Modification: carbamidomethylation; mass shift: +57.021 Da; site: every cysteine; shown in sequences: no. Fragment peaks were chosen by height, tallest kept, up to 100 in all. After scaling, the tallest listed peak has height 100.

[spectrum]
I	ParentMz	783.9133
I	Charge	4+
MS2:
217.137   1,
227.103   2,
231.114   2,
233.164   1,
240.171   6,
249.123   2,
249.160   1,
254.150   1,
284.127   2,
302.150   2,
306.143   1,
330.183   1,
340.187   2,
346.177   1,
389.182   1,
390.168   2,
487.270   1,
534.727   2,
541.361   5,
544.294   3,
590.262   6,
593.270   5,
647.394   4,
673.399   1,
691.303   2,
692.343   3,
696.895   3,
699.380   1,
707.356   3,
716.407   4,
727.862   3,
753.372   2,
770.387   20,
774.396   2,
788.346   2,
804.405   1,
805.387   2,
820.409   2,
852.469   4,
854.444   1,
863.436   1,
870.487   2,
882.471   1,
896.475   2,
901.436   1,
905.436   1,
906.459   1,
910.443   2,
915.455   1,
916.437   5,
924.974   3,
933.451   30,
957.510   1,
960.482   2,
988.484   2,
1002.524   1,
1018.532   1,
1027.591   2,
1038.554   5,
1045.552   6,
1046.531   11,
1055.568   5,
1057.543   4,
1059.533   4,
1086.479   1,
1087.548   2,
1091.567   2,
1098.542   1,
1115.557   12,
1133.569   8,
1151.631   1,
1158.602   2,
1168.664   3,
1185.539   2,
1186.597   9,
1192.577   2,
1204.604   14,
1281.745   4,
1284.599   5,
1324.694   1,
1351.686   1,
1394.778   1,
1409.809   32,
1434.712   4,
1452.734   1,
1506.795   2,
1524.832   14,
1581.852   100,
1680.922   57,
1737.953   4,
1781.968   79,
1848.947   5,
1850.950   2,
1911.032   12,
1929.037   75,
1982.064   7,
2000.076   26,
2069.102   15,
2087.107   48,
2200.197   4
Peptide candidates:
1) KLNMGPEYLSAFTVGDQLLWGAAEPLRR (confident, 99%)
Modified residues: none | Elemental formula: C142H222N38O40S | Calculated mass: 3131.6226 Da | Intensity explained: 82% | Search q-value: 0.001 | Taxon: Enterobacter cloacae | Precursor neutral mass: 3131.624 Da | Stretches of unproven order: K1-M4, P6-E7, W20-E24, P25-R28
Fragment assignments: 541.361 y4 | 1055.568 y9 | 1168.664 y10 | 1281.745 y11 | 1409.809 y12 | 1524.832 y13 | 1581.852 y14 | 1680.922 y15 | 1781.968 y16 | 1929.037 y17 | 2000.076 y18 | 2087.107 y19 | 2200.197 y20 | 487.270 b4 | 544.294 b5 | 770.387 b7 | 933.451 b8 | 1046.531 b9 | 1133.569 b10 | 1204.604 b11 | 1351.686 b12 | 1452.734 b13 | 852.469 y8-NH3 | 1038.554 y9-NH3 | 1151.631 y10-NH3 | 696.895 y12-NH3++ | 1911.032 y17-H2O | 1982.064 y18-H2O | 2069.102 y19-H2O | 1115.557 b10-H2O | 1186.597 b11-H2O | 1434.712 b13-H2O | 227.103 PE internal | 231.114 FT-H2O internal | 249.123 FT internal | 284.127 GPE internal | 306.143 SAF internal | 340.187 EPL internal | 390.168 PEY internal

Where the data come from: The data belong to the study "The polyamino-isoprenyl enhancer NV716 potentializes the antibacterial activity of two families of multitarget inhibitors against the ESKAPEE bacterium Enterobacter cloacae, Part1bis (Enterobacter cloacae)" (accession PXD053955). Sample from Enterobacter cloacae. Proteolysis: trypsin. These spectra were measured on Q Exactive Plus. Where isotope peaks gave a fragment's charge, it was converted to its singly charged m/z.